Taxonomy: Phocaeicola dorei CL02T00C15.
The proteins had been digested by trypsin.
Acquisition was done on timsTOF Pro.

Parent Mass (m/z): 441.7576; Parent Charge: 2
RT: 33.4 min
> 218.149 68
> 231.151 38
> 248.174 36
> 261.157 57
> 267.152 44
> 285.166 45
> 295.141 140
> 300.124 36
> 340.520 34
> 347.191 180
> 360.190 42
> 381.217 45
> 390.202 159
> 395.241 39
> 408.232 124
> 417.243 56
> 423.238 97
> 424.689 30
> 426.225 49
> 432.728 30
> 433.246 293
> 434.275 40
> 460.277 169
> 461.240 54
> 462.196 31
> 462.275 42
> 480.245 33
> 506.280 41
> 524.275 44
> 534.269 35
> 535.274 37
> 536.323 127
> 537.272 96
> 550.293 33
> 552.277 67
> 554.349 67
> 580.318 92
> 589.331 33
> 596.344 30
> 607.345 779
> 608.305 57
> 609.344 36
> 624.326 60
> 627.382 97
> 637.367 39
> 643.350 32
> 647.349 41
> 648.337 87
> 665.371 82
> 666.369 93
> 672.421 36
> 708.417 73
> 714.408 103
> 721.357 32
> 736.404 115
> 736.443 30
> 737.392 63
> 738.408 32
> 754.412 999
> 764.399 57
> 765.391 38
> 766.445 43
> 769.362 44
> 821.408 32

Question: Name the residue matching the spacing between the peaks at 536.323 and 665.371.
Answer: Observed difference: 129.048. Matching residue: glutamate (E). Residue mass: 129.043.

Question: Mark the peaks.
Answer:
- y2 +AK, 218.149
- y3 +E, 347.191
- y4 +L, 460.277
- y5 +F, 607.345
- y6 +F, 754.412
- b3 +KFF, 423.238
- b4 +L, 536.323
- b5 +E, 665.371
- b6 +A, 736.404
- y5-18, 589.331
- y6-17, 737.392
- b5-18, 647.349
- b5-17, 648.337
- b6-17(2+), 360.190
- a2, 248.174
- a3, 395.241
- a5, 637.367
- precursor-17(2+), 433.246
- internal FL, 261.157
- internal FF, 295.141
- internal FLE, 390.202
- internal FLEA, 461.240
- internal FFLE, 537.272

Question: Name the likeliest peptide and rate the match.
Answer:
1. KFFLEAK (99%)

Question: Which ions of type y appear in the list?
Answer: y2, y3, y4, y5 and y6.

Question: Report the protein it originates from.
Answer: GatB/YqeY domain-containing protein (FSA04_17910, A0A5C6K9D4), residues 31 to 37; number of other genes with the same peptide: 3.

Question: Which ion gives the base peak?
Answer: The ion y6 gives the peak at m/z 754.412; it corresponds to the last 6 residues (FFLEAK), charge 1+.

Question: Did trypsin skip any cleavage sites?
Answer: 1 left uncut: after K1.